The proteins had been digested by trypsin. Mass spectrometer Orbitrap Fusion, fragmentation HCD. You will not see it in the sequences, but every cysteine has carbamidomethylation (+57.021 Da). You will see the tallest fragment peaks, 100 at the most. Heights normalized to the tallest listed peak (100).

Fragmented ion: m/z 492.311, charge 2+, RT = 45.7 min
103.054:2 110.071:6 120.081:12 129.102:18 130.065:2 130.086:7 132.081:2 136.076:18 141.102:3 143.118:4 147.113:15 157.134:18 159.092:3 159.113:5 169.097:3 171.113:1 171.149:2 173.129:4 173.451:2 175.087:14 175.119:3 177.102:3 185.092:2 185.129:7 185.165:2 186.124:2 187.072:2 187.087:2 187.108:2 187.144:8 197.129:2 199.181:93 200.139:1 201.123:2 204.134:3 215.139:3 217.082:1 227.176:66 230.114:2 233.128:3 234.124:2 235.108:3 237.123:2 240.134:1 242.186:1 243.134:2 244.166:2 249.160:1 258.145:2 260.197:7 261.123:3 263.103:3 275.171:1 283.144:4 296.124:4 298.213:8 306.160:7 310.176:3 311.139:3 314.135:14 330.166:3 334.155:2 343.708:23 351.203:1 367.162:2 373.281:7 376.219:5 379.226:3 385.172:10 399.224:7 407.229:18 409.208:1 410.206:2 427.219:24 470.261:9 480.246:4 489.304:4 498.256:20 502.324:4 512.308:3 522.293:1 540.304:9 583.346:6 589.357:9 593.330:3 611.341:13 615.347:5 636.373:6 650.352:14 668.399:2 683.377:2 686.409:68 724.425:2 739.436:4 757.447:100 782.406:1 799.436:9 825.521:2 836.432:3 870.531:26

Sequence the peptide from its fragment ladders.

Precursor: m/z 492.311; charge: 2+; neutral mass: 982.607 Da.

In the y series, reading runs from the C-terminus and begins at water plus a proton (19.018):
y1 147.113: +128.095 = K
y2 260.197: +113.084 = L/I
y3 373.281: +113.084 = L/I
y4 502.324: +129.043 = E
y5 589.357: +87.033 = S
y6 686.409: +97.052 = P
y7 757.447: +71.038 = A
y8 870.531: +113.084 = L/I
Subtracting the last y ion from MH+: 113.08 = L/I

Take a proton (1.007) as the start and read the b series from the N-terminus:
b2 227.176: +226.169 = a mass that would fit L/I + L/I
b3 298.213: +71.037 = A
b(n) 611.341: +313.128 = an unassigned stretch
b(n) 724.425: +113.084 = L/I
Last b -> MH+ - H2O (whole peptide): 241.18 = tentatively K + L/I, order unknown

With a calculated mass of 982.606 Da, ILAPSEIIK is the matched peptide. The masses do not tell L from I, so that choice is not read from the ladders.

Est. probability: 99%
Ions assigned: y7 = 757.447; a2 = 199.181; y6 = 686.409; b2 = 227.176; y8 = 870.531; internal-PSEI = 427.219; y6²⁺ = 343.708; y1-H2O = 129.102; y1 = 147.113; internal-PSE = 314.135; b6 = 611.341; internal-APSE = 385.172; y5 = 589.357; internal-PSEII = 540.304; b3 = 298.213; y3 = 373.281; y2 = 260.197; y1-NH3 = 130.086; a6 = 583.346; internal-PSE-H2O = 296.124; y7-H2O = 739.436; y4 = 502.324; internal-EI-CO = 215.139; b6-H2O = 593.330; internal-AP-CO = 141.102; internal-AP = 169.097; y7²⁺ = 379.226; internal-SEI = 330.166; internal-PS = 185.092; y6-H2O = 668.399; internal-EI = 243.134; b7 = 724.425; internal-SE = 217.082; y2-H2O = 242.186
Likely interfering peptide: ALYFITQK [z=2] - b2 = 185.129; y2 = 275.171; y3 = 376.219; y4 = 489.304; y5 = 636.373; y6 = 799.436